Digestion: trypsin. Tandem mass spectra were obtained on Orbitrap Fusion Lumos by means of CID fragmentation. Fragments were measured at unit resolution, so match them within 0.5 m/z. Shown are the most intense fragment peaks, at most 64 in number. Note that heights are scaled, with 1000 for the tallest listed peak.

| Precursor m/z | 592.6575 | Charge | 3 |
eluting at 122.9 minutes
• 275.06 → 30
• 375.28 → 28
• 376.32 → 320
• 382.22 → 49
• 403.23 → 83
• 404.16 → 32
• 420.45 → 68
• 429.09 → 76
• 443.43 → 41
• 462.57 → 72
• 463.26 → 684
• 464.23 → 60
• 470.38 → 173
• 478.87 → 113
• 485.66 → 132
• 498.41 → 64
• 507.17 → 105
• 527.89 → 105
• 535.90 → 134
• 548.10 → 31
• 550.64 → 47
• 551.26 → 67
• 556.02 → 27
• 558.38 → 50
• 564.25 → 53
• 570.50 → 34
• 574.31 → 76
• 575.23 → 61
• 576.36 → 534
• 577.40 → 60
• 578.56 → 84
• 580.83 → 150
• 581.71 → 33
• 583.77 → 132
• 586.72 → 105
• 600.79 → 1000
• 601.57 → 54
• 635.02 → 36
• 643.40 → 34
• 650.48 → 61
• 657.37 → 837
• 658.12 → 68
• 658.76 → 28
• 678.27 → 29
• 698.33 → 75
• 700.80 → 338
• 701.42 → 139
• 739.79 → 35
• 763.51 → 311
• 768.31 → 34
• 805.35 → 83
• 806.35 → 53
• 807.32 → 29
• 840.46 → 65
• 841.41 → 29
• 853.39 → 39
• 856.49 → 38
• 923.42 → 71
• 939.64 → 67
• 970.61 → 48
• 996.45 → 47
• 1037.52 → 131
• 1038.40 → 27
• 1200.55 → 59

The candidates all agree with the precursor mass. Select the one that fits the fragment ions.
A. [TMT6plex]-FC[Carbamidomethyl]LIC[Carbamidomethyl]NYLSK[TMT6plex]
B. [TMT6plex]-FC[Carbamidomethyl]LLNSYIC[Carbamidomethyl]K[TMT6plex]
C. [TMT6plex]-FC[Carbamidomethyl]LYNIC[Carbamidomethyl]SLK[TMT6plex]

Which one? A, [TMT6plex]-FC[Carbamidomethyl]LIC[Carbamidomethyl]NYLSK[TMT6plex]. Number of matched b and y ions: 13 for A, 7 for B and 6 for C.

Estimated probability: 0.99
Fragment assignments:
376.32,y1
463.26,y2
464.23,y2 iso1
507.17,y6++
558.38,y3-H2O
576.36,y3
577.40,y3 iso1
586.72,parent-H2O+++
600.79,b7++
650.48,b3
657.37,b8++
700.80,b9++ or y9++
763.51,b4
923.42,b5
1037.52,b6
1038.40,b6 iso1
1200.55,b7